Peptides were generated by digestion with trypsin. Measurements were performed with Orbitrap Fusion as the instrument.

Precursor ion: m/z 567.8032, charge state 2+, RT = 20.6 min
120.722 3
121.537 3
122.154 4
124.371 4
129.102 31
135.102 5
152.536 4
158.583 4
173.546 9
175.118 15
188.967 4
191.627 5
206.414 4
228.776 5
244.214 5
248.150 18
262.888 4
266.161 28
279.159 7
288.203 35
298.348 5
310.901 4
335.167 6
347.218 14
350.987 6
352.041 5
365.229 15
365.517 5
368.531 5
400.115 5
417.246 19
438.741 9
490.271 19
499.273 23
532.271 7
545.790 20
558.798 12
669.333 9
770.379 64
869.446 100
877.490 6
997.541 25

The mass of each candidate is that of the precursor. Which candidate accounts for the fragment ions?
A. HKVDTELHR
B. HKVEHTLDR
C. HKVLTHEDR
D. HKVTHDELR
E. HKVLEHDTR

Answer: D
Matched b and y ions stand at 7 for A, 7 for B, 7 for C, 12 for D and 7 for E.

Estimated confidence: 99%
Peak annotations:
y1: 175.118
b2-H2O: 248.150
b2: 266.161
y2: 288.203
y5++: 335.167
b3-H2O: 347.218
b3: 365.229
y3: 417.246
y8-H2O++: 490.271
y8++: 499.273
y4: 532.271
p-H2O++: 558.798
y5: 669.333
y6: 770.379
y7: 869.446
y8: 997.541